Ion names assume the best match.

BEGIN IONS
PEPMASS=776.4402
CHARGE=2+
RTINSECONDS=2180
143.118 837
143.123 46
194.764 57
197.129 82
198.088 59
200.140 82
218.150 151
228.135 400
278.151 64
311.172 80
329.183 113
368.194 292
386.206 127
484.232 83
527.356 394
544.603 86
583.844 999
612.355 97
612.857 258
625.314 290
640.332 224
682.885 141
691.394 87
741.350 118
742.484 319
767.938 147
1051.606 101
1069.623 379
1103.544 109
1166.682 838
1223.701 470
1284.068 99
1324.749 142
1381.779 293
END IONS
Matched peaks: 143.118 (a1); 197.129 (internal PV); 200.140 (a2); 218.150 (y2); 228.135 (b2); 311.172 (b3-H2O); 329.183 (b3); 368.194 (b4-H2O); 386.206 (b4); 527.356 (y5); 583.844 (y11++); 612.355 (y12++); 640.332 (internal PPTESK); 691.394 (y14++); 742.484 (y7); 1069.623 (y10); 1166.682 (y11); 1223.701 (y12); 1324.749 (y13); 1381.779 (y14)
Candidates:
  [Carbamidomethyl]-IGTGPPTESKPVIAK	85%
PTMs: carbamidomethylation on the N-terminus | Elemental formula: C69H118N18O22 | Theoretical neutral mass: 1550.8668 Da | Bonds covered: 8 of 14 | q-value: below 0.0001 | Protein: Titin (Ttn, A2ASS6) | Residues: 20165-20179 | Protein's organism: Mus musculus | Observed mass: 1550.866 Da | Order taken from the database: P6-E8, S9-K10, P11-I13, A14-K15

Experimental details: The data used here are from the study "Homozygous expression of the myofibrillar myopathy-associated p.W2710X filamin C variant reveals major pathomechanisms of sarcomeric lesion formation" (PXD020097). The sample was sourced from Mus musculus. Laser microdissection of type I and II soleus fiber sarcoplasm; formic acid lysis, reduction/alkylation, tryptic digestion; ~200 ng peptides on UltiMate 3000 nano LC coupled to Q Exactive, label-free DDA; Mascot search, spectral counting. Conditions of this sample: material: soleus muscle fiber sarcoplasm, laser-microdissected; extract: tryptic digest. Digestion protease: trypsin. The experiment used Q Exactive as its mass spectrometer.